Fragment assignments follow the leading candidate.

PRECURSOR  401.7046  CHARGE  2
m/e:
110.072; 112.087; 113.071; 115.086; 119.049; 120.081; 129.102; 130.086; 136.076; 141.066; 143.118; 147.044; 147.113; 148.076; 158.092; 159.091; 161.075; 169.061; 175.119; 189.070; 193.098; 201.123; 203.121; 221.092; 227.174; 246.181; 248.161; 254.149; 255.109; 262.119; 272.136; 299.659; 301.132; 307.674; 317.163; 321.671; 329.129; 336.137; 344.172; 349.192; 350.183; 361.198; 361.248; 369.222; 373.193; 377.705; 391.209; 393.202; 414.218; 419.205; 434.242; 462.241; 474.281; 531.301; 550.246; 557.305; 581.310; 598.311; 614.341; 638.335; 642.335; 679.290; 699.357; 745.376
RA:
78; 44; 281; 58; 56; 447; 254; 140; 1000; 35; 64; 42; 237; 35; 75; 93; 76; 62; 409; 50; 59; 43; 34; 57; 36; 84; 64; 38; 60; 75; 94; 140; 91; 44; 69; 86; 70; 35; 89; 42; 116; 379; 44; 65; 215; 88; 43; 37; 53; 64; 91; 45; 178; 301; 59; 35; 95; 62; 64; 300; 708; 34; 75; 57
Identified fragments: 112.087: imm R-NH3 | 158.092: y1-NH3 | 159.091: imm W | 161.075: a2 | 175.119: y1 | 189.070: b2 | 254.149: int T(-h2o)GI | 301.132: a4 | 307.674: y5++ | 329.129: b4 | 344.172: y2-NH3 | 361.198: y2 | 373.193: y6++ | 474.281: y3 | 531.301: y4 | 614.341: y5 | 745.376: y6
Best hit: GMT(-h2o)GIWR (confidence 90%)
Molecular formula: C36H55N11O8S; Error: -1.2 ppm; Matched intensity: 28%; Backbone bonds with an ion: 6 of 6; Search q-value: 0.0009; Protein: Chloride intracellular channel protein 4 (Clic4, Q9QYB1); Location: 213-219; Organism: Mus musculus; Precursor neutral mass: 801.395 Da; Order taken from the database: none

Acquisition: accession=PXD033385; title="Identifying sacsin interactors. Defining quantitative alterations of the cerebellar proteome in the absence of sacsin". The study covers Homo sapiens and Mus musculus. Experimental condition: strain: C57BL/6; material: cerebellum; genotype: wild type; extract: whole tissue lysate (8 M urea); method: Orbitrap Exploris 480. Protease for the digest: trypsin. Fragmentation was done with HCD.